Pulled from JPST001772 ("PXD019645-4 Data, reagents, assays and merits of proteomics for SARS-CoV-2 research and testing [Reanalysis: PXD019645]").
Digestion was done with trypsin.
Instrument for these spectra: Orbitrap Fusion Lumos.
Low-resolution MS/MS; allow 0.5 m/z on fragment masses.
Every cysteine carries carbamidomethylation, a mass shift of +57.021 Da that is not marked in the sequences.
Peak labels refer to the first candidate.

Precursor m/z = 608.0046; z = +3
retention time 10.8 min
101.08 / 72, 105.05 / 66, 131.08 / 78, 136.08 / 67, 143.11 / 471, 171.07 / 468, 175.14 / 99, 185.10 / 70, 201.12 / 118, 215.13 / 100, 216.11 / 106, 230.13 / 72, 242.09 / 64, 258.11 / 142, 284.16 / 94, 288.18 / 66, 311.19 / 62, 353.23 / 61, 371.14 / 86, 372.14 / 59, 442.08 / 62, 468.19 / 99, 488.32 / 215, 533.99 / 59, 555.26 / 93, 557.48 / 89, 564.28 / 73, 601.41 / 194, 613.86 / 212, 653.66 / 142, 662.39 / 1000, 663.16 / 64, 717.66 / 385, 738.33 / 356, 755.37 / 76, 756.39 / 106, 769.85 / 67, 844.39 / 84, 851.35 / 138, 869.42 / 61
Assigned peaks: 175.14 = y1 +R, 288.18 = y2 +L, 488.32 = y4 +TV, 601.41 = y5 +L, 738.33 = y6 +H, 851.35 = y7 +L, 613.86 = y10^2 +CNT, 662.39 = y11^2 +P, 442.08 = y11^3, 769.85 = y13^2 +SQ, 171.07 = b2 +AV, 284.16 = b3 +L, 371.14 = b4 +S, 756.39 = b7 +QPC, 353.23 = b4-H2O, 143.11 = a2
Candidates:
#1 AVLSQPCNTLHLTVLR: near certain, 99%
PTMs: only the fixed ones
Elemental formula: C79H136N24O23S
Share of listed intensity explained: 62%
Cleavages seen: 12 of 15
Measured neutral mass: 1820.992 Da
Order not shown by the fragments: A1-V2, N8-T9, T13-V14